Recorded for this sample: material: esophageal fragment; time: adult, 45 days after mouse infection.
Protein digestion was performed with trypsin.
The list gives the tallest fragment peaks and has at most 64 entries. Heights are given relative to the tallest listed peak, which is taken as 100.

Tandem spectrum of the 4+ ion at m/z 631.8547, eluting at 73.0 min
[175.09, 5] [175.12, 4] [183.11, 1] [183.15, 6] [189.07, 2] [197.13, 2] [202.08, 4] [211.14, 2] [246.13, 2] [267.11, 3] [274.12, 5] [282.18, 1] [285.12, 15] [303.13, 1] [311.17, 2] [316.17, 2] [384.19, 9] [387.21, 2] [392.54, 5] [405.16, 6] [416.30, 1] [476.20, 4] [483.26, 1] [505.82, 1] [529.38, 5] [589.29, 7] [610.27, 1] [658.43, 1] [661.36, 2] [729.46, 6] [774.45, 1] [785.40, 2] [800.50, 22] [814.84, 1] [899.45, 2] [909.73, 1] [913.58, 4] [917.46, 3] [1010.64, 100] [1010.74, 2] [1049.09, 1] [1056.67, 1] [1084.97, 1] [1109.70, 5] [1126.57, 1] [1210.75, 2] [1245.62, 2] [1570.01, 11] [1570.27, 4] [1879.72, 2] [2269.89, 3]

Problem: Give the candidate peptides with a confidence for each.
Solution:
- AMIC[Carbamidomethyl]IITNPVNSTVPIAAEILKR (prob. 99%)

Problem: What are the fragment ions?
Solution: 175.09 is a2, 175.12 is y1, 183.15 is PI-CO internal, 197.13 is PV internal, 202.08 is NS internal, 211.14 is PI internal, 246.13 is IC[Carbamidomethyl]-CO internal, 274.12 is IC[Carbamidomethyl] internal, 282.18 is PIA internal, 285.12 is NST-H2O internal, 303.13 is NST internal, 311.17 is NPV internal, 316.17 is b3, 387.21 is IC[Carbamidomethyl]I internal, 405.16 is MIC[Carbamidomethyl] internal, 416.30 is y3, 476.20 is b4, 505.82 is y9 2+, 529.38 is y4, 589.29 is b5, 658.43 is y5, 729.46 is y6, 785.40 is b7-H2O, 800.50 is y7, 899.45 is b8-H2O, 913.58 is y8, 917.46 is b8, 1010.64 is y9, 1109.70 is y10, 1210.75 is y11

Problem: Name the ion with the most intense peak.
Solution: What appears at m/z 1010.64 is y9, namely the last 9 residues (PIAAEILKR), charge 1+.

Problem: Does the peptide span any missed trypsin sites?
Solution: The number of missed sites is 1: after K22.

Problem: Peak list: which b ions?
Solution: b3, b4, b5 and b8.

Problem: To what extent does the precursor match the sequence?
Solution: The expected m/z is 631.8552, making the error -0.8 ppm.